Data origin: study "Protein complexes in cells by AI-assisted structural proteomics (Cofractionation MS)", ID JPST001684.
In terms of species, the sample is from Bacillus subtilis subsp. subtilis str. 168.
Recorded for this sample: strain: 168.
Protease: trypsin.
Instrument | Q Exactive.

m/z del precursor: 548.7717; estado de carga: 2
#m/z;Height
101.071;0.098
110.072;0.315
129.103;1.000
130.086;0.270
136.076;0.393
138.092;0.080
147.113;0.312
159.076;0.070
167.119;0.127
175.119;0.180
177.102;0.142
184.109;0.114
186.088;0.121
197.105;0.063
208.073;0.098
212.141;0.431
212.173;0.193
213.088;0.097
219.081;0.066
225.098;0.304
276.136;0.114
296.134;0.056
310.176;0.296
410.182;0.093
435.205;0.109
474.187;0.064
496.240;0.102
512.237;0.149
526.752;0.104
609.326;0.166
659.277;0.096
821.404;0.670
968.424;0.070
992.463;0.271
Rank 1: KM[+15.9949]PDIGEYK
Match confidence: 99%
Alternative assignments: none close
Modified residues: oxidation on M2; Precursor mass error: +1.6 ppm; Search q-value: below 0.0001; Protein match: Iron-sulfur cluster assembly protein SufB (sufB, O32162); Location: 4-12; Species: Bacillus subtilis; Measured neutral mass: 1095.529 Da; Stretches of unproven order: K1-M2, P3-D4, G6-E7
Marked peaks:
129.103: y1-H2O
130.086: y1-NH3
136.076: imm Y
147.113: y1
212.141: b2-CH4SO
276.136: b2
310.176: y2
496.240: y4
512.237: int. PDIGE
609.326: y5
821.404: y7